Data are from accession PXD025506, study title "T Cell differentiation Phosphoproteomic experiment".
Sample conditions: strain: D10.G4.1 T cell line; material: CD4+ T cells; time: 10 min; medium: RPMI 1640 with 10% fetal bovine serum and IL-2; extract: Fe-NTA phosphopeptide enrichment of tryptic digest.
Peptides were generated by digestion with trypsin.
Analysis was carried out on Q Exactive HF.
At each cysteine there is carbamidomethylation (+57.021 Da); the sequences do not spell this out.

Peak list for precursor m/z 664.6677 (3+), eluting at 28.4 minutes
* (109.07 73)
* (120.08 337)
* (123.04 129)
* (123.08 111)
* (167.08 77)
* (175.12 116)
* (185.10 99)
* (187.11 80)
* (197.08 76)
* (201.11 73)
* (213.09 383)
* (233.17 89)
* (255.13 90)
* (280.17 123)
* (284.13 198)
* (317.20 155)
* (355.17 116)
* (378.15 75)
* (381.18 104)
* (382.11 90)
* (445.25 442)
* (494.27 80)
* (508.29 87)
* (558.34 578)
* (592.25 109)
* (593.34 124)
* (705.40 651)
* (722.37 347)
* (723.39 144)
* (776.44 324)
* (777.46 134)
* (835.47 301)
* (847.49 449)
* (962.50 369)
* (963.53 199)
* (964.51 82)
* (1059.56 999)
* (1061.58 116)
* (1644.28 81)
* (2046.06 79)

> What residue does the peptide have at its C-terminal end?
Residue: arginine (R).

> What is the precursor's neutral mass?
1990.981 Da = 3 × (m/z − 1.00728).

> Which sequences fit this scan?
DVS[+79.9663]PIVEIPDAAFIQAAR
Confidence: very high

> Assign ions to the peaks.
  1059.56 y10
  705.40 y6
  558.34 y5
  847.49 y8
  445.25 y4
  213.09 PD internal
  962.50 y9
  722.37 b7-H3PO4
  120.08 F immonium
  776.44 y7
  835.47 b8-H3PO4
  175.12 y1
  187.11 a2

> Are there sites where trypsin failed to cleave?
None were missed.

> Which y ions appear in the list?
y1, y4, y5, y6, y7, y8, y9 and y10.

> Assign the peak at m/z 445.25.
At m/z 445.25: y4, corresponding to the last 4 residues (QAAR), charge 1+.

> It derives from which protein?
Intron Large complex component GCFC2 (Gcfc2, Q8BKT3), residues 116 to 133.